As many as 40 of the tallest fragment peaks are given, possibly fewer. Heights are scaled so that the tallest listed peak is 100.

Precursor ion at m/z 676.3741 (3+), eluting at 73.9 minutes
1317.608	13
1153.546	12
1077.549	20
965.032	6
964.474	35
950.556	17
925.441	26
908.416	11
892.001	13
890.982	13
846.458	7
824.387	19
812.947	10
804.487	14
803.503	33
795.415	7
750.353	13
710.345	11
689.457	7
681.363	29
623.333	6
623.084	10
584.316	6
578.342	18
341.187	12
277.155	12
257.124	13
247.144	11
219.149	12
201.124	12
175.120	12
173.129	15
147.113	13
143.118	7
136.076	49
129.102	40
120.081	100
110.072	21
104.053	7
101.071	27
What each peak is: y1 at 147.113; y6 at 689.457; y7 at 803.503; y8 at 950.556; y13(2+) at 812.947; y15(2+) at 890.982; b2 at 247.144; b8 at 964.474; b9 at 1077.549; y1-18 at 129.102; a2 at 219.149; internal-TV-28 at 173.129; internal-TV at 201.124; imm(H) at 110.072; imm(F) at 120.081; imm(Y) at 136.076
What it could be: {"VFGVHYFNIFNTVTLKK": "probable"}
Monoisotopic mass: 2026.1040 Da; Matched intensity: 57%; Bonds covered: 7 of 16; From protein: RecQ-like DNA helicase BLM (BLM, P54132); Neutral mass: 2026.100 Da

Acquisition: organism=Homo sapiens. Sample conditions: extract: K-GG peptide immunoprecipitation; treatment: none. The peptides result from digestion with trypsin. Ions fragmented via HCD.